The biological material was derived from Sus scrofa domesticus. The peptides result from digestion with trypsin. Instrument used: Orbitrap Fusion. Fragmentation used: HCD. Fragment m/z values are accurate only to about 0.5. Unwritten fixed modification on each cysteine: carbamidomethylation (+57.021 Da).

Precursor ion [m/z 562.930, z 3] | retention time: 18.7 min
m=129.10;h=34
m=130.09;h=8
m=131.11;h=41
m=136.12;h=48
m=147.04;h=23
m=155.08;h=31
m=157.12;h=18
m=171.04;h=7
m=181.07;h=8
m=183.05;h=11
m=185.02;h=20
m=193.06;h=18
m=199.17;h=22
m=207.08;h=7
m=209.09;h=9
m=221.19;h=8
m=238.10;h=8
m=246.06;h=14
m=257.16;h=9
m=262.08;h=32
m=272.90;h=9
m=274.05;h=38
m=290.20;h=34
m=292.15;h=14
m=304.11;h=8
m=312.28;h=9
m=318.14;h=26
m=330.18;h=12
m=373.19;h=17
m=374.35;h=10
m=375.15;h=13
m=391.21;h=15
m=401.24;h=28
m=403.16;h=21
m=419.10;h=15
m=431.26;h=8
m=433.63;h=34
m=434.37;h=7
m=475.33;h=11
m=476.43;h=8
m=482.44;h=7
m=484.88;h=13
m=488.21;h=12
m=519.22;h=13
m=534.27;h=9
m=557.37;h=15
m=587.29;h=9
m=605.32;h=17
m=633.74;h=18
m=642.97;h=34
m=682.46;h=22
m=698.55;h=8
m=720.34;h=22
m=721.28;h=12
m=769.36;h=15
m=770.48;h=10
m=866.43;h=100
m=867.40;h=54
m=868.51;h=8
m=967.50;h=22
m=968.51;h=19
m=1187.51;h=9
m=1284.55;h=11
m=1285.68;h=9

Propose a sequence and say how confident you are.
ICEPGYTPSYKEDK (confident, 99%)

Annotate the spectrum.
129.10 is y1-H2O; 136.12 is imm. Y; 147.04 is y1; 246.06 is a2; 262.08 is y2; 274.05 is b2; 373.19 is y3-H2O; 375.15 is a3; 391.21 is y3; 403.16 is b3; 433.63 is y7(2+); 475.33 is y8-H2O(2+); 519.22 is y4; 642.97 is y11(2+); 682.46 is y5; 698.55 is y12-H2O(2+); 720.34 is b6; 721.28 is b6 13C; 769.36 is y6; 770.48 is y6 13C; 866.43 is y7; 867.40 is y7 13C; 967.50 is y8; 1187.51 is y10; 1284.55 is y11; 1285.68 is y11 13C

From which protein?
Cathepsin B (CTSB, A1E295), residues 210 to 223.

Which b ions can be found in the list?
b2, b3 and b6.

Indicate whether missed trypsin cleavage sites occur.
It contains 1, located after K11.

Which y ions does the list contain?
y1, y2, y3, y4, y5, y6, y7, y8, y10 and y11.